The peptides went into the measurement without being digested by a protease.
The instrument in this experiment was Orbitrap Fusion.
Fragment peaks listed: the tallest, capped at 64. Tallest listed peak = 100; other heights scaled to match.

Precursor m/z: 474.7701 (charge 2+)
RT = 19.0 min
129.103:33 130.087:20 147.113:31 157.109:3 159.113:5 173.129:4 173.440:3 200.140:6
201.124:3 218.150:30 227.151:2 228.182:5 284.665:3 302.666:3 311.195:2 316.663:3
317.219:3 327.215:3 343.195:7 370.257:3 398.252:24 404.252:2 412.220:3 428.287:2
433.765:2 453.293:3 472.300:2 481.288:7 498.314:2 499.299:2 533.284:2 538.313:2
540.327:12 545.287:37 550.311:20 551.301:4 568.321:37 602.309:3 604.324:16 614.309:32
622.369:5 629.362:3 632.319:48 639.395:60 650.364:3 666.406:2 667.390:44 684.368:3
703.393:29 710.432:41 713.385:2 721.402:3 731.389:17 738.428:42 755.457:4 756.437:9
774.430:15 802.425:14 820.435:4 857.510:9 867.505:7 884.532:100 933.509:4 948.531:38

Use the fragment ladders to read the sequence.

At charge 2+, a precursor m/z of 474.7701 gives a neutral mass of 947.526 Da.

For the y series, read from the C-terminus and start from water plus a proton (19.018):
y1 147.113: +128.095 = K
y2 218.150: +71.037 = A
y3 317.219: +99.069 = V
y4 404.252: +87.033 = S
How far from the last y ion to MH+? 544.28 = a gap of unknown composition

b series | from N-terminus | start H+ (1.007):
b ion 327.215: +326.208 = a gap of unknown composition
b ion 398.252: +71.037 = A
b ion 545.287: +147.035 = M(+15.99)
b ion 632.319: +87.032 = S
b ion 731.389: +99.070 = V
b ion 802.425: +71.036 = A
Gap from the last b ion to MH+ - H2O: 128.10 = K

These singly charged ions give only part of the sequence: {326.208}AM[Oxidation]SVAK.

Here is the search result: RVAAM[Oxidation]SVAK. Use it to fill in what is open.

326.208: RVA, 326.207 by calculation
Total: 947.522 Da calculated, 947.526 Da from the precursor.

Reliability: near certain, 99%
Annotation: y1+ 147.113 | y2+ 218.150 | y3+ 317.219 | y4+ 404.252 | b3+ 327.215 | b4+ 398.252 | b5+ 545.287 | b6+ 632.319 | b6++ 316.663 | b7+ 731.389 | b8+ 802.425 | y1-H2O+ 129.103 | y1-NH3+ 130.087 | y2-H2O+ 200.140 | y2-NH3+ 201.124 | y7-CH4SO+ 629.362 | b5-CH4SO+ 481.288 | b6-CH4SO+ 568.321 | b6-H2O+ 614.309 | b7-CH4SO+ 667.390 | b8-CH4SO+ 738.428 | a2+ 228.182 | a4+ 370.257 | a6+ 604.324 | a7+ 703.393 | a8+ 774.430 | precursor+ 948.531